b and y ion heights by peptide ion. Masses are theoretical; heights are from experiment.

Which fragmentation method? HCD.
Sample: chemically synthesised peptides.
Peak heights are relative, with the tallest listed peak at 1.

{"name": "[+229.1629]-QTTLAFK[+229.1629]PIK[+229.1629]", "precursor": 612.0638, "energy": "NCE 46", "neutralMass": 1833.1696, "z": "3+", "data": [
  {"mz": 120.081, "intensity": 0.10, "ion": "Imm-F"},
  {"mz": 358.229, "intensity": 0.66, "ion": "b1"},
  {"mz": 376.276, "intensity": 1.00, "ion": "y1"},
  {"mz": 459.276, "intensity": 0.30, "ion": "b2"},
  {"mz": 472.339, "intensity": 0.04, "ion": "y4²⁺"},
  {"mz": 489.360, "intensity": 0.15, "ion": "y2"},
  {"mz": 545.873, "intensity": 0.03, "ion": "y5²⁺"},
  {"mz": 560.324, "intensity": 0.44, "ion": "b3"},
  {"mz": 581.392, "intensity": 0.04, "ion": "y6²⁺"},
  {"mz": 586.413, "intensity": 0.96, "ion": "y3"},
  {"mz": 624.889, "intensity": 0.06, "ion": "b7²⁺"},
  {"mz": 673.408, "intensity": 0.38, "ion": "b4"},
  {"mz": 738.981, "intensity": 0.02, "ion": "y9²⁺"},
  {"mz": 744.445, "intensity": 0.38, "ion": "b5"},
  {"mz": 891.514, "intensity": 0.15, "ion": "b6"},
  {"mz": 943.670, "intensity": 0.03, "ion": "y4"},
  {"mz": 1161.776, "intensity": 0.02, "ion": "y6"}
]}

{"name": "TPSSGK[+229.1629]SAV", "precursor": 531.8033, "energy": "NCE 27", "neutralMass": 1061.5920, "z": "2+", "data": [
  {"mz": 199.108, "intensity": 0.37, "ion": "b2"},
  {"mz": 286.140, "intensity": 0.23, "ion": "b3"},
  {"mz": 394.229, "intensity": 0.25, "ion": "b6²⁺"},
  {"mz": 432.753, "intensity": 0.29, "ion": "y7²⁺"},
  {"mz": 437.745, "intensity": 0.24, "ion": "b7²⁺"},
  {"mz": 473.264, "intensity": 0.59, "ion": "b8²⁺"},
  {"mz": 481.279, "intensity": 1.00, "ion": "y8²⁺"},
  {"mz": 690.435, "intensity": 0.28, "ion": "y5"},
  {"mz": 777.467, "intensity": 0.39, "ion": "y6"},
  {"mz": 864.499, "intensity": 0.45, "ion": "y7"}
]}

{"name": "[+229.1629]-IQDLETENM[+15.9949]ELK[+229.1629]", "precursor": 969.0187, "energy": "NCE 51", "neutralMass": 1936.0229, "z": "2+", "data": [
  {"mz": 343.254, "intensity": 0.52, "ion": "b1"},
  {"mz": 376.276, "intensity": 0.26, "ion": "y1"},
  {"mz": 471.313, "intensity": 0.28, "ion": "b2"},
  {"mz": 489.360, "intensity": 0.09, "ion": "y2"},
  {"mz": 586.340, "intensity": 1.00, "ion": "b3"},
  {"mz": 618.402, "intensity": 0.03, "ion": "y3"},
  {"mz": 699.424, "intensity": 0.12, "ion": "b4"},
  {"mz": 828.466, "intensity": 0.12, "ion": "b5"},
  {"mz": 929.514, "intensity": 0.02, "ion": "b6"},
  {"mz": 1058.557, "intensity": 0.01, "ion": "b7"}
]}

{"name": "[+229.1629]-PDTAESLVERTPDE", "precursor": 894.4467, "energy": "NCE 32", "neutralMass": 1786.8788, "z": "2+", "data": [
  {"mz": 360.140, "intensity": 0.21, "ion": "y3"},
  {"mz": 442.250, "intensity": 0.70, "ion": "b2"},
  {"mz": 461.188, "intensity": 0.09, "ion": "y4"},
  {"mz": 543.298, "intensity": 0.09, "ion": "b3"},
  {"mz": 614.335, "intensity": 0.08, "ion": "b4"},
  {"mz": 617.289, "intensity": 0.17, "ion": "y5"},
  {"mz": 664.356, "intensity": 0.26, "ion": "b10²⁺"},
  {"mz": 714.880, "intensity": 0.14, "ion": "b11²⁺"},
  {"mz": 743.377, "intensity": 0.20, "ion": "b5"},
  {"mz": 746.332, "intensity": 0.05, "ion": "y6"},
  {"mz": 763.407, "intensity": 0.05, "ion": "b12²⁺"},
  {"mz": 820.920, "intensity": 1.00, "ion": "b13²⁺"},
  {"mz": 830.409, "intensity": 0.48, "ion": "b6"},
  {"mz": 845.400, "intensity": 0.05, "ion": "y7"},
  {"mz": 943.493, "intensity": 0.11, "ion": "b7"},
  {"mz": 958.484, "intensity": 0.04, "ion": "y8"},
  {"mz": 1042.562, "intensity": 0.12, "ion": "b8"},
  {"mz": 1045.516, "intensity": 0.12, "ion": "y9"},
  {"mz": 1171.604, "intensity": 0.09, "ion": "b9"},
  {"mz": 1174.559, "intensity": 0.03, "ion": "y10"},
  {"mz": 1245.596, "intensity": 0.04, "ion": "y11"},
  {"mz": 1346.643, "intensity": 0.19, "ion": "y12"}
]}

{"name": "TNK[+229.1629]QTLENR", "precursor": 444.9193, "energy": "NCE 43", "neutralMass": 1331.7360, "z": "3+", "data": [
  {"mz": 175.119, "intensity": 0.74, "ion": "y1"},
  {"mz": 216.098, "intensity": 0.38, "ion": "b2"},
  {"mz": 287.182, "intensity": 0.11, "ion": "b3²⁺"},
  {"mz": 289.162, "intensity": 1.00, "ion": "y2"},
  {"mz": 418.204, "intensity": 0.52, "ion": "y3"},
  {"mz": 531.289, "intensity": 0.72, "ion": "y4"},
  {"mz": 559.330, "intensity": 0.15, "ion": "y7²⁺"},
  {"mz": 573.356, "intensity": 0.21, "ion": "b3"},
  {"mz": 616.351, "intensity": 0.07, "ion": "y8²⁺"},
  {"mz": 632.336, "intensity": 0.51, "ion": "y5"},
  {"mz": 760.395, "intensity": 0.15, "ion": "y6"}
]}

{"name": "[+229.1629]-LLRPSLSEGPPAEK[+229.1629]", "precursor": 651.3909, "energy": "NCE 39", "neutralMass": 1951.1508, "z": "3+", "data": [
  {"mz": 253.163, "intensity": 0.04, "ion": "y2²⁺"},
  {"mz": 306.723, "intensity": 0.10, "ion": "b3²⁺"},
  {"mz": 337.208, "intensity": 0.27, "ion": "y4²⁺"},
  {"mz": 343.254, "intensity": 0.17, "ion": "b1"},
  {"mz": 355.250, "intensity": 0.01, "ion": "b4²⁺"},
  {"mz": 376.276, "intensity": 0.54, "ion": "y1"},
  {"mz": 385.734, "intensity": 0.55, "ion": "y5²⁺"},
  {"mz": 398.766, "intensity": 0.04, "ion": "b5²⁺"},
  {"mz": 414.245, "intensity": 0.02, "ion": "y6²⁺"},
  {"mz": 455.308, "intensity": 0.05, "ion": "b6²⁺"},
  {"mz": 456.338, "intensity": 0.11, "ion": "b2"},
  {"mz": 498.824, "intensity": 0.11, "ion": "b7²⁺"},
  {"mz": 505.318, "intensity": 0.30, "ion": "y2"},
  {"mz": 563.345, "intensity": 0.39, "ion": "b8²⁺"},
  {"mz": 576.355, "intensity": 0.32, "ion": "y3"},
  {"mz": 591.856, "intensity": 0.58, "ion": "b9²⁺"},
  {"mz": 612.439, "intensity": 0.09, "ion": "b3"},
  {"mz": 640.382, "intensity": 0.41, "ion": "b10²⁺"},
  {"mz": 670.867, "intensity": 0.02, "ion": "y11²⁺"},
  {"mz": 673.408, "intensity": 1.00, "ion": "y4"},
  {"mz": 688.909, "intensity": 0.09, "ion": "b11²⁺"},
  {"mz": 724.427, "intensity": 0.10, "ion": "b12²⁺"},
  {"mz": 748.917, "intensity": 0.02, "ion": "y12²⁺"},
  {"mz": 770.461, "intensity": 0.24, "ion": "y5"},
  {"mz": 788.948, "intensity": 0.09, "ion": "b13²⁺"},
  {"mz": 805.459, "intensity": 0.06, "ion": "y13²⁺"},
  {"mz": 827.482, "intensity": 0.23, "ion": "y6"},
  {"mz": 909.608, "intensity": 0.02, "ion": "b6"},
  {"mz": 956.525, "intensity": 0.04, "ion": "y7"},
  {"mz": 996.640, "intensity": 0.03, "ion": "b7"},
  {"mz": 1043.557, "intensity": 0.04, "ion": "y8"},
  {"mz": 1125.683, "intensity": 0.12, "ion": "b8"},
  {"mz": 1182.704, "intensity": 0.21, "ion": "b9"},
  {"mz": 1340.726, "intensity": 0.03, "ion": "y11"},
  {"mz": 1576.890, "intensity": 0.01, "ion": "b13"}
]}

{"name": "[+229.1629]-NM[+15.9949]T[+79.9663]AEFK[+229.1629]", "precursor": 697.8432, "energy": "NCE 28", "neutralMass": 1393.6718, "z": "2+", "data": [
  {"mz": 344.213, "intensity": 0.25, "ion": "b1"},
  {"mz": 376.276, "intensity": 0.29, "ion": "y1"},
  {"mz": 491.249, "intensity": 0.11, "ion": "b2"},
  {"mz": 523.344, "intensity": 0.45, "ion": "y2"},
  {"mz": 652.387, "intensity": 0.22, "ion": "y3"},
  {"mz": 672.263, "intensity": 0.12, "ion": "b3"},
  {"mz": 723.424, "intensity": 1.00, "ion": "y4"},
  {"mz": 743.300, "intensity": 0.03, "ion": "b4"},
  {"mz": 872.342, "intensity": 0.12, "ion": "b5"},
  {"mz": 904.438, "intensity": 0.01, "ion": "y5"},
  {"mz": 1019.411, "intensity": 0.06, "ion": "b6"},
  {"mz": 1051.473, "intensity": 0.01, "ion": "y6"}
]}

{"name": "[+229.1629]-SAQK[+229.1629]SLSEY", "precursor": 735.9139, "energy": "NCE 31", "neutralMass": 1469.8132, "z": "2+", "data": [
  {"mz": 182.081, "intensity": 0.02, "ion": "y1"},
  {"mz": 317.202, "intensity": 0.15, "ion": "b1"},
  {"mz": 388.239, "intensity": 0.11, "ion": "b2"},
  {"mz": 398.156, "intensity": 0.02, "ion": "y3"},
  {"mz": 437.282, "intensity": 0.20, "ion": "b4²⁺"},
  {"mz": 480.798, "intensity": 0.28, "ion": "b5²⁺"},
  {"mz": 516.298, "intensity": 0.11, "ion": "b3"},
  {"mz": 537.340, "intensity": 0.52, "ion": "b6²⁺"},
  {"mz": 580.856, "intensity": 0.50, "ion": "b7²⁺"},
  {"mz": 645.377, "intensity": 1.00, "ion": "b8²⁺"},
  {"mz": 873.556, "intensity": 0.04, "ion": "b4"},
  {"mz": 955.530, "intensity": 0.10, "ion": "y6"},
  {"mz": 960.588, "intensity": 0.02, "ion": "b5"},
  {"mz": 1073.672, "intensity": 0.03, "ion": "b6"},
  {"mz": 1083.588, "intensity": 0.08, "ion": "y7"},
  {"mz": 1154.625, "intensity": 0.13, "ion": "y8"}
]}

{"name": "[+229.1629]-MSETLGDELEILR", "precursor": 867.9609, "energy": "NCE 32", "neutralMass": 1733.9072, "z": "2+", "data": [
  {"mz": 175.119, "intensity": 0.63, "ion": "y1"},
  {"mz": 288.203, "intensity": 0.10, "ion": "y2"},
  {"mz": 361.211, "intensity": 0.54, "ion": "b1"},
  {"mz": 401.287, "intensity": 0.36, "ion": "y3"},
  {"mz": 448.243, "intensity": 0.20, "ion": "b2"},
  {"mz": 530.330, "intensity": 0.06, "ion": "y4"},
  {"mz": 577.285, "intensity": 0.47, "ion": "b3"},
  {"mz": 643.414, "intensity": 0.37, "ion": "y5"},
  {"mz": 678.333, "intensity": 0.33, "ion": "b4"},
  {"mz": 772.456, "intensity": 1.00, "ion": "y6"},
  {"mz": 791.417, "intensity": 0.31, "ion": "b5"},
  {"mz": 848.439, "intensity": 0.14, "ion": "b6"},
  {"mz": 887.483, "intensity": 0.08, "ion": "y7"},
  {"mz": 944.505, "intensity": 0.35, "ion": "y8"},
  {"mz": 963.465, "intensity": 0.87, "ion": "b7"},
  {"mz": 1057.589, "intensity": 0.20, "ion": "y9"},
  {"mz": 1092.508, "intensity": 0.50, "ion": "b8"},
  {"mz": 1158.636, "intensity": 0.36, "ion": "y10"},
  {"mz": 1205.592, "intensity": 0.18, "ion": "b9"},
  {"mz": 1287.679, "intensity": 0.17, "ion": "y11"},
  {"mz": 1334.635, "intensity": 0.56, "ion": "b10"},
  {"mz": 1374.711, "intensity": 0.56, "ion": "y12"},
  {"mz": 1447.719, "intensity": 0.20, "ion": "b11"},
  {"mz": 1560.803, "intensity": 0.21, "ion": "b12"}
]}

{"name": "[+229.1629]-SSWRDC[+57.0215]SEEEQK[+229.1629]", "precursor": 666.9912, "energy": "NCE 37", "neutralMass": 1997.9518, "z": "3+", "data": [
  {"mz": 317.202, "intensity": 0.20, "ion": "b1"},
  {"mz": 373.711, "intensity": 0.20, "ion": "b4²⁺"},
  {"mz": 376.276, "intensity": 1.00, "ion": "y1"},
  {"mz": 404.234, "intensity": 0.40, "ion": "b2"},
  {"mz": 431.224, "intensity": 1.00, "ion": "b5²⁺"},
  {"mz": 504.334, "intensity": 1.00, "ion": "y2"},
  {"mz": 590.314, "intensity": 0.40, "ion": "b3"},
  {"mz": 619.277, "intensity": 0.60, "ion": "b8²⁺"},
  {"mz": 633.377, "intensity": 1.00, "ion": "y3"},
  {"mz": 683.798, "intensity": 0.80, "ion": "b9²⁺"},
  {"mz": 748.320, "intensity": 0.60, "ion": "b10²⁺"},
  {"mz": 762.419, "intensity": 1.00, "ion": "y4"},
  {"mz": 798.370, "intensity": 0.40, "ion": "y10²⁺"},
  {"mz": 812.349, "intensity": 0.40, "ion": "b11²⁺"},
  {"mz": 841.886, "intensity": 0.40, "ion": "y11²⁺"},
  {"mz": 861.442, "intensity": 0.20, "ion": "b5"},
  {"mz": 891.462, "intensity": 0.40, "ion": "y5"},
  {"mz": 978.494, "intensity": 0.40, "ion": "y6"},
  {"mz": 1138.525, "intensity": 0.40, "ion": "y7"},
  {"mz": 1253.552, "intensity": 0.20, "ion": "y8"}
]}

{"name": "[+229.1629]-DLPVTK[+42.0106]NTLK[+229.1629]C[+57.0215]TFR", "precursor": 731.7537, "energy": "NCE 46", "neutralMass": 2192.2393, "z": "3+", "data": [
  {"mz": 175.119, "intensity": 0.18, "ion": "y1"},
  {"mz": 322.187, "intensity": 0.05, "ion": "y2"},
  {"mz": 345.197, "intensity": 1.00, "ion": "b1"},
  {"mz": 423.235, "intensity": 0.03, "ion": "y3"},
  {"mz": 458.281, "intensity": 0.39, "ion": "b2"},
  {"mz": 555.334, "intensity": 0.10, "ion": "b3"},
  {"mz": 583.266, "intensity": 0.03, "ion": "y4"},
  {"mz": 654.402, "intensity": 0.09, "ion": "b4"},
  {"mz": 755.450, "intensity": 0.03, "ion": "b5"},
  {"mz": 940.524, "intensity": 0.01, "ion": "y5"},
  {"mz": 1268.698, "intensity": 0.02, "ion": "y8"}
]}

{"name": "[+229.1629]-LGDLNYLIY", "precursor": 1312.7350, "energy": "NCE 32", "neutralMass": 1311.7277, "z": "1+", "data": [
  {"mz": 343.254, "intensity": 0.11, "ion": "b1"},
  {"mz": 400.276, "intensity": 0.04, "ion": "b2"},
  {"mz": 515.303, "intensity": 0.66, "ion": "b3"},
  {"mz": 628.387, "intensity": 0.18, "ion": "b4"},
  {"mz": 742.430, "intensity": 0.65, "ion": "b5"},
  {"mz": 905.493, "intensity": 0.93, "ion": "b6"},
  {"mz": 1018.577, "intensity": 1.00, "ion": "b7"},
  {"mz": 1131.661, "intensity": 0.44, "ion": "b8"}
]}

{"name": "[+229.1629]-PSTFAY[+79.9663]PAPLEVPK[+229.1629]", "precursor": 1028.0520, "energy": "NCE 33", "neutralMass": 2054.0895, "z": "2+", "data": [
  {"mz": 376.276, "intensity": 0.15, "ion": "y1"},
  {"mz": 414.255, "intensity": 0.06, "ion": "b2"},
  {"mz": 473.328, "intensity": 1.00, "ion": "y2"},
  {"mz": 515.303, "intensity": 0.10, "ion": "b3"},
  {"mz": 572.397, "intensity": 0.20, "ion": "y3"},
  {"mz": 662.371, "intensity": 0.14, "ion": "b4"},
  {"mz": 733.408, "intensity": 0.17, "ion": "b5"},
  {"mz": 911.576, "intensity": 0.13, "ion": "y6"},
  {"mz": 976.438, "intensity": 0.34, "ion": "b6"},
  {"mz": 982.613, "intensity": 0.01, "ion": "y7"},
  {"mz": 1079.666, "intensity": 0.21, "ion": "y8"},
  {"mz": 1144.528, "intensity": 0.16, "ion": "b8"},
  {"mz": 1322.696, "intensity": 0.03, "ion": "y9"},
  {"mz": 1354.665, "intensity": 0.04, "ion": "b10"},
  {"mz": 1393.733, "intensity": 0.03, "ion": "y10"},
  {"mz": 1483.707, "intensity": 0.09, "ion": "b11"},
  {"mz": 1540.801, "intensity": 0.02, "ion": "y11"},
  {"mz": 1582.776, "intensity": 0.13, "ion": "b12"}
]}

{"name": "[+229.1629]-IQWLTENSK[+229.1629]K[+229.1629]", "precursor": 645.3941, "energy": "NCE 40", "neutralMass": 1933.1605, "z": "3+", "data": [
  {"mz": 343.254, "intensity": 0.91, "ion": "b1"},
  {"mz": 367.270, "intensity": 0.06, "ion": "y2²⁺"},
  {"mz": 376.276, "intensity": 0.50, "ion": "y1"},
  {"mz": 410.786, "intensity": 0.13, "ion": "y3²⁺"},
  {"mz": 467.808, "intensity": 0.23, "ion": "y4²⁺"},
  {"mz": 471.313, "intensity": 1.00, "ion": "b2"},
  {"mz": 532.329, "intensity": 0.10, "ion": "y5²⁺"},
  {"mz": 582.853, "intensity": 0.24, "ion": "y6²⁺"},
  {"mz": 657.392, "intensity": 0.48, "ion": "b3"},
  {"mz": 732.435, "intensity": 0.24, "ion": "y8²⁺"},
  {"mz": 733.534, "intensity": 0.06, "ion": "y2"},
  {"mz": 770.476, "intensity": 0.29, "ion": "b4"},
  {"mz": 779.953, "intensity": 0.06, "ion": "b9²⁺"},
  {"mz": 796.464, "intensity": 0.23, "ion": "y9²⁺"},
  {"mz": 820.566, "intensity": 0.13, "ion": "y3"},
  {"mz": 871.524, "intensity": 0.14, "ion": "b5"},
  {"mz": 934.609, "intensity": 0.16, "ion": "y4"},
  {"mz": 1000.567, "intensity": 0.12, "ion": "b6"},
  {"mz": 1063.651, "intensity": 0.12, "ion": "y5"},
  {"mz": 1114.609, "intensity": 0.07, "ion": "b7"},
  {"mz": 1164.699, "intensity": 0.27, "ion": "y6"},
  {"mz": 1201.641, "intensity": 0.04, "ion": "b8"},
  {"mz": 1277.783, "intensity": 0.13, "ion": "y7"},
  {"mz": 1463.862, "intensity": 0.07, "ion": "y8"},
  {"mz": 1591.921, "intensity": 0.02, "ion": "y9"}
]}